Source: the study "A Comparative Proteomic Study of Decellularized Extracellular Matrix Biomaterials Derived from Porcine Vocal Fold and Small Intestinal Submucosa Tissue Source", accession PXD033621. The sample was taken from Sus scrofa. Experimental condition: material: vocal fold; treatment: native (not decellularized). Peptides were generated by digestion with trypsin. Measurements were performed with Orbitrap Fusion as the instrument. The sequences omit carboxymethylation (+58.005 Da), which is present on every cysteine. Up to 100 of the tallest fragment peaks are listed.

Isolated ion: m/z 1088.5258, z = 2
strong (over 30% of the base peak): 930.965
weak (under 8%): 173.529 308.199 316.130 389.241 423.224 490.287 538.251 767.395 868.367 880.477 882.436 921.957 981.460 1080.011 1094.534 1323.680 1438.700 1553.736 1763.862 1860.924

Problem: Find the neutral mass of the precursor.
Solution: 2175.037 Da [(m/z − 1.00728) × 2].

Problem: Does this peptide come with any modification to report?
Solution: None to report.

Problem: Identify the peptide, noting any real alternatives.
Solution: WEPPLDDGGSEIINYTLEK
Assignment confidence: 0.99
Other candidates: none in contention

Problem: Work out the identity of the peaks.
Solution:
308.199  internal PPL
316.130  b2
389.241  y3
423.224  internal PPLD
490.287  y4
538.251  internal PPLDD
767.395  y6
880.477  y7
882.436  y16++
921.957  y17-H2O++
930.965  y17++
1080.011  precursor-NH3++
1323.680  y12
1438.700  y13
1553.736  y14
1763.862  y16
1860.924  y17

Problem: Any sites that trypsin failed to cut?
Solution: Count: 0.